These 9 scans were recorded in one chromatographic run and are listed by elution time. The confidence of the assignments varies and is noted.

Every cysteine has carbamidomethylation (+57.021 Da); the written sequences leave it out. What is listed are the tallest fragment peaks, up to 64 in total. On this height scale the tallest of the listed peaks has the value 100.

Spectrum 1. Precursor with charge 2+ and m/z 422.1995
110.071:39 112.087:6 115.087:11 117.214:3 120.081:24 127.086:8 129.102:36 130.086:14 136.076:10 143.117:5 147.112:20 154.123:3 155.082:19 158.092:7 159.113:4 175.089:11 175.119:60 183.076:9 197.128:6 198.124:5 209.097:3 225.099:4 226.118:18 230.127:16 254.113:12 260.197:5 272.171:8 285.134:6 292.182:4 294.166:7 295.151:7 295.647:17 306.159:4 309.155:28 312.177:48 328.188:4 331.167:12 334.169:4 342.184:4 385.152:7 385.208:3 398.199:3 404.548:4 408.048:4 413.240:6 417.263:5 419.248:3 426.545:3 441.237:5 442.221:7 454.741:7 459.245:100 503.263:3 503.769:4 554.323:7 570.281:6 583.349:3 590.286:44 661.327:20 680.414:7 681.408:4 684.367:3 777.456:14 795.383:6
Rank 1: unassigned

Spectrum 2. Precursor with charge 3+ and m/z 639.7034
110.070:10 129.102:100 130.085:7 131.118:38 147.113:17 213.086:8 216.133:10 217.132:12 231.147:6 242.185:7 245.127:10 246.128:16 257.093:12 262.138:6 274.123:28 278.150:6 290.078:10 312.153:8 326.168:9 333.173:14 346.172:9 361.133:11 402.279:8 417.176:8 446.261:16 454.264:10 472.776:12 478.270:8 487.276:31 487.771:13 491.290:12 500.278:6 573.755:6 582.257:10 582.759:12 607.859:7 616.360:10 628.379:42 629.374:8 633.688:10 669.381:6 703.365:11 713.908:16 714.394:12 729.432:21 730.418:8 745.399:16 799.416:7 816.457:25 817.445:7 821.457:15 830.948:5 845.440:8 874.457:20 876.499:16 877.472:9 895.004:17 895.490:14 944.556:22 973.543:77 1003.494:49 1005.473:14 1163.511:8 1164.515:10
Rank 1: KFSKPDLKPFTPEVRK, 0.99
Modified residues: none
Mass error: +0.0 ppm
Share of listed intensity explained: 51%
Annotated peaks: y1-H2O = 129.10, y1-NH3 = 130.09, y1 = 147.11, PDL internal = 326.17, b3-NH3 = 346.17, y3 = 402.28, KPDL internal = 454.26, b8++ = 472.78, y8-H2O++ = 478.27, y8++ = 487.28, b4 = 491.29, y10++ = 607.86, y5 = 628.38, precursor-H2O+++ = 633.69, b6 = 703.37, y12++ = 713.91, y6 = 729.43, b7 = 816.46, y14++ = 821.46, y7 = 876.50, b15-NH3++ = 877.47, y15++ = 895.00, b8 = 944.56, y8 = 973.54
Further peaks fit a co-eluting peptide: LCEEEAVIADK [z=2] - y2 = 262.14, b2 = 274.12, y3 = 333.17, y4 = 446.26, y6 = 616.36, y9 = 1003.49

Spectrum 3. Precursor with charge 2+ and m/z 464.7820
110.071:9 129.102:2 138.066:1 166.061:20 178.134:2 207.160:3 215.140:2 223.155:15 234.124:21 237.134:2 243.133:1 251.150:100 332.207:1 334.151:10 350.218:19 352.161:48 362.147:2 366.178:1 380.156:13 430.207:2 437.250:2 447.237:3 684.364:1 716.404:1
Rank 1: no reliable match

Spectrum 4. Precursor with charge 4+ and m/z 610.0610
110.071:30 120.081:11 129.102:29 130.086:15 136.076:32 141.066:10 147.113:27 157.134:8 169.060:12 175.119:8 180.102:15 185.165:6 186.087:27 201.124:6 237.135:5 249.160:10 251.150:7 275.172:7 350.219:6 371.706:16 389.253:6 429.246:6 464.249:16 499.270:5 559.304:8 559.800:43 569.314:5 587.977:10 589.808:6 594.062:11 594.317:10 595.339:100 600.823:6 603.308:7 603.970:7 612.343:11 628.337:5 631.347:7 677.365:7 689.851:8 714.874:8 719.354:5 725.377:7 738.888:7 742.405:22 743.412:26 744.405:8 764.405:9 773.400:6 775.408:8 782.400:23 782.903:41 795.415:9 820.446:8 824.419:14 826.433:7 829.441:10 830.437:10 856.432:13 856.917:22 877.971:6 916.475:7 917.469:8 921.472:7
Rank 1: no confident match

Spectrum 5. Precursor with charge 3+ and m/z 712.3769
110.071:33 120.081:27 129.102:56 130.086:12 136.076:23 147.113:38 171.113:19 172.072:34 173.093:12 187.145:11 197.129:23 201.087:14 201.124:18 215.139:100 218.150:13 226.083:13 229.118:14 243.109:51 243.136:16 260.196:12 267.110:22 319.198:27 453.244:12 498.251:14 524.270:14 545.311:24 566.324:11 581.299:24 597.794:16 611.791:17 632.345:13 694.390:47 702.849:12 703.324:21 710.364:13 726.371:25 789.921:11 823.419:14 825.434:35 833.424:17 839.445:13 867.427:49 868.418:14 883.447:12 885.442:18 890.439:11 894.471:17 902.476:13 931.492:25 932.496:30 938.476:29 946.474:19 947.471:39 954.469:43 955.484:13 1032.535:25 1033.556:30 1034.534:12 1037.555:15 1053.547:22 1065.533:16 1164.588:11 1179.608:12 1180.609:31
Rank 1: not identified

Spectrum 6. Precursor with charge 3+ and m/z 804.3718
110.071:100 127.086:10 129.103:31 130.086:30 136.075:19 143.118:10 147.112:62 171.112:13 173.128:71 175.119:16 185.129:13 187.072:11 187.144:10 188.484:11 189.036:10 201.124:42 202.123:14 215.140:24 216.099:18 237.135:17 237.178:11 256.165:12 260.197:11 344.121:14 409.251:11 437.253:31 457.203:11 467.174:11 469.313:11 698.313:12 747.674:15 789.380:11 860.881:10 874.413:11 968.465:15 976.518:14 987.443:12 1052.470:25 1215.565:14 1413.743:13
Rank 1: not identified

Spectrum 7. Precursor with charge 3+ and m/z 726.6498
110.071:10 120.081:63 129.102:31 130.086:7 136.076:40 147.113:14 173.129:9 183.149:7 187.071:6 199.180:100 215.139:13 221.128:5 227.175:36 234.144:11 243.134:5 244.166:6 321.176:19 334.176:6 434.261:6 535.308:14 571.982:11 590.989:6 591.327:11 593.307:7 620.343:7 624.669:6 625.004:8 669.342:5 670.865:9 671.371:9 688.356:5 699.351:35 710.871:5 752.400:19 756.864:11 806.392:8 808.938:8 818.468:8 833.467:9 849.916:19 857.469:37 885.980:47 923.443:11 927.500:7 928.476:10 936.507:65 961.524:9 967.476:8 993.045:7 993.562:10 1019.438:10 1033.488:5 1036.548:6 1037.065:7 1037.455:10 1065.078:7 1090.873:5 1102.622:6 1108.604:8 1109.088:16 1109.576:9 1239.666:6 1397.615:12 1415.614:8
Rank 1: unassigned
Seems to contain ions of: LLEGEETRFSTFSGSITGPLYTHRQPSVTISSK [z=5] - y1 = 147.11, b2 = 227.18, y2 = 234.14, y3 = 321.18, y4 = 434.26, y5 = 535.31, b8 = 928.48, y10 = 1102.62

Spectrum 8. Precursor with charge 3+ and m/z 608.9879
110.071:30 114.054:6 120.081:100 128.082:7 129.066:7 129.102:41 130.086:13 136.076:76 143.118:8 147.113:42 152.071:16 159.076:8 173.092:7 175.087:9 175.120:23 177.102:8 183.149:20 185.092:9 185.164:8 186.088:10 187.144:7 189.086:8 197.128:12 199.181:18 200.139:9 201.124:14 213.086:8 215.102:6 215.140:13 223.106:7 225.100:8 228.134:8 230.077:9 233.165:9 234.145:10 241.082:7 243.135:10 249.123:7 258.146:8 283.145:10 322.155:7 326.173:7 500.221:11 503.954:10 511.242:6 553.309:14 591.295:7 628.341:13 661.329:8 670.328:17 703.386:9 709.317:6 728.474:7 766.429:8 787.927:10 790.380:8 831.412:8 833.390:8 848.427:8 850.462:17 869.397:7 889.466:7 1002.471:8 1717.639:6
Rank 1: none found

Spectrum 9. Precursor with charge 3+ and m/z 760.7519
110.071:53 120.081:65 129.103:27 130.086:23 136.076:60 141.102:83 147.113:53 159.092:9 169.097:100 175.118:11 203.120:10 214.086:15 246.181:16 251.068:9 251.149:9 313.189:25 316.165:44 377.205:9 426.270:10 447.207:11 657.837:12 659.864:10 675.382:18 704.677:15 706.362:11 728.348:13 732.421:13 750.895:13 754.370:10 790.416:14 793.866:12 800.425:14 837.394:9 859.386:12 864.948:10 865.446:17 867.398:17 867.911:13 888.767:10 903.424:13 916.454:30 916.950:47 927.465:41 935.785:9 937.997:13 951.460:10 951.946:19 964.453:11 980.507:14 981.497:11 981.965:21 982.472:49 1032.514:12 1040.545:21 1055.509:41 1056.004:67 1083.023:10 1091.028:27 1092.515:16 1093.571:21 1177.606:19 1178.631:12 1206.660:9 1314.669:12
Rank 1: unassigned

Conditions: Organisms in this study: Homo sapiens and Mus musculus. Recorded for this sample: strain: C57BL/6; material: cerebellum; genotype: Sacs knockout; extract: whole tissue lysate (8 M urea); method: Orbitrap Exploris 480. Protease used: trypsin. Fragmentation mode: HCD.